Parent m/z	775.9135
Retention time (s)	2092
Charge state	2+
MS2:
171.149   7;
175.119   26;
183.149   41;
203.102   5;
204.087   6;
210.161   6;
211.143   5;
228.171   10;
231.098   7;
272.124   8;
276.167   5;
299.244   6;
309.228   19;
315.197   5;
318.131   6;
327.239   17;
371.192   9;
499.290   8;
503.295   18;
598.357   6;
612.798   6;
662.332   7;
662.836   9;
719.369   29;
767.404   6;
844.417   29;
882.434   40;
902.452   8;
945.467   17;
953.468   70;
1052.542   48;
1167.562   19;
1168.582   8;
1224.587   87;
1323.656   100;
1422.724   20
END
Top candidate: KVVGDVAYSEAKER 0.99
Molecular formula: C67H111N19O23 | Calculated mass: 1549.8100 Da | Explained intensity: 80% | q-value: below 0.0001 | From protein: C-1-tetrahydrofolate synthase, cytoplasmic (MTHFD1, A0A9L0SVF2) | Protein positions: 251-264 | Taxon: Equus caballus | Observed mass: 1549.812 Da | Order not shown by the fragments: S9-E10, A11-E13
Fragment ions: 175.119 = y1, 210.161 = b2-H2O, 211.143 = b2-NH3, 228.171 = b2, 272.124 = internal-VGD, 299.244 = a3, 309.228 = b3-H2O, 327.239 = b3, 371.192 = internal-VVGD, 499.290 = b5, 503.295 = y4, 598.357 = b6, 612.798 = y11^2, 662.332 = y12^2, 662.836 = y12^2 M+1, 719.369 = y6, 767.404 = precursor-NH3^2, 882.434 = y7, 953.468 = y8, 1052.542 = y9, 1167.562 = y10, 1224.587 = y11, 1323.656 = y12, 1422.724 = y13

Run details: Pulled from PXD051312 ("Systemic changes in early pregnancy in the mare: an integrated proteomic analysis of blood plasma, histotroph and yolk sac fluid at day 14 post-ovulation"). Sample source (organism): Equus caballus. Proteins were cut into peptides with trypsin. The technique used to fragment the peptides was HCD.